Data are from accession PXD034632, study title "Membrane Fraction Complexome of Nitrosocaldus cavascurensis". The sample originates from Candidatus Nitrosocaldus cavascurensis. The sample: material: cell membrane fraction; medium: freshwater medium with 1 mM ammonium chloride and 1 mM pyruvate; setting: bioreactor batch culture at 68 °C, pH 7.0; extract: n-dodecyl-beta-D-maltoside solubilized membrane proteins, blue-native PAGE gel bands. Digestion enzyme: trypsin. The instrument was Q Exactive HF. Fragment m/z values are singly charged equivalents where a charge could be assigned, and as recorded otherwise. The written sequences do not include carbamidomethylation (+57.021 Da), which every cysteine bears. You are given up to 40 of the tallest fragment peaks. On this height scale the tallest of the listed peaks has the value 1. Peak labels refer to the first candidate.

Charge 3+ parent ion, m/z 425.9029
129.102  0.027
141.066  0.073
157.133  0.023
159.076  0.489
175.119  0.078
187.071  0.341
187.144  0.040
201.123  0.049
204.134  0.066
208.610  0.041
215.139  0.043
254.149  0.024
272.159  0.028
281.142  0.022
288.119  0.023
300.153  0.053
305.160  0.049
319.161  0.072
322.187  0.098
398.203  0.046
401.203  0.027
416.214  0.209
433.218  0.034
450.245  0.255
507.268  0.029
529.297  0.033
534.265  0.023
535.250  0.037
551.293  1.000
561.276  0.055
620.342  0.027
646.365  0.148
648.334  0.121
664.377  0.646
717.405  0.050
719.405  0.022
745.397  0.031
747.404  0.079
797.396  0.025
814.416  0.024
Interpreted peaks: 129.102 y1-H2O, 157.133 a2, 204.134 y2, 272.159 a3, 300.153 b3, 319.161 y3, 561.276 b5
Match: AIDFNLLGIDGK, strong
PTMs: none
Elemental formula: C58H94N14O18
Calculated monoisotopic mass: 1274.6871 Da
Mass error: -0.1 ppm
Backbone bonds with an ion: 4 of 11
Source protein: Thioredoxin domain-containing protein (NCAV_1787, A0A2K5ATH9)
Observed mass: 1274.687 Da
Order taken from the database: A1-D3, F4-N5, L6-I9, G11-K12